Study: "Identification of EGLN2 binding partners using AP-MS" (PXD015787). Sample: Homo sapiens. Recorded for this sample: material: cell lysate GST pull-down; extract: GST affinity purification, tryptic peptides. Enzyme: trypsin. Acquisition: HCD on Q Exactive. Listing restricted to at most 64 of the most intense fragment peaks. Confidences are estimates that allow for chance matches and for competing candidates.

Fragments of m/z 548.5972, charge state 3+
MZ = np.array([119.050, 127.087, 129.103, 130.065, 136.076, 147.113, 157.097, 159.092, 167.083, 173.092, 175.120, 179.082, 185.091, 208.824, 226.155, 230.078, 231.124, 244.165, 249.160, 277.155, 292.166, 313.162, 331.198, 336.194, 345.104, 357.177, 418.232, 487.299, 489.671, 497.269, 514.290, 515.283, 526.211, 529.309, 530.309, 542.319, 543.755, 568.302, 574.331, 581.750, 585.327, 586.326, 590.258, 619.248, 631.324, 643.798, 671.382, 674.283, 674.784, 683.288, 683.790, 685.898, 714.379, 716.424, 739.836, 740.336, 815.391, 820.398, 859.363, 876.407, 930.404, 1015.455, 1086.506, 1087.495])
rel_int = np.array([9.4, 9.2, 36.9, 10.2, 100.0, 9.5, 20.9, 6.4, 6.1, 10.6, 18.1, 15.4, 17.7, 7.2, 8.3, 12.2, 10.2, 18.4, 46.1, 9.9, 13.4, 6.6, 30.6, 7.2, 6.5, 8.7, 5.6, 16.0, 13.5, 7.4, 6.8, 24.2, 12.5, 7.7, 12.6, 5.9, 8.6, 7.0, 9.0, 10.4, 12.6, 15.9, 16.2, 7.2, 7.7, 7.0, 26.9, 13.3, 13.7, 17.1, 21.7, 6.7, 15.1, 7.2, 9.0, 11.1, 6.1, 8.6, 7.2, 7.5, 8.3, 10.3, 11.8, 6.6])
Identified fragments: y1 +K (147.113); y3 +PS (331.198); y4 +S (418.232); y5 +P (515.283); y6 +A (586.326); y9 +GGD (815.391); b3 +RK[+43.0058]W (514.290); b4 +A (585.327); b5 +E (714.379); y1-H2O (129.103); y3-H2O^2+ (157.097); b3-NH3 (497.269); b4-NH3 (568.302); b14-H2O^2+ (740.336); internal DGG (230.078); internal DGGD (345.104); W immonium (159.092)
Proposed peptides:
#1 RK[+43.0058]WAEDGGDAPSPSK: 0.55
#2 [+43.0058]-RKWAEDGGDAPSPSK: 0.35
Species: Homo sapiens
Precursor neutral mass: 1642.770 Da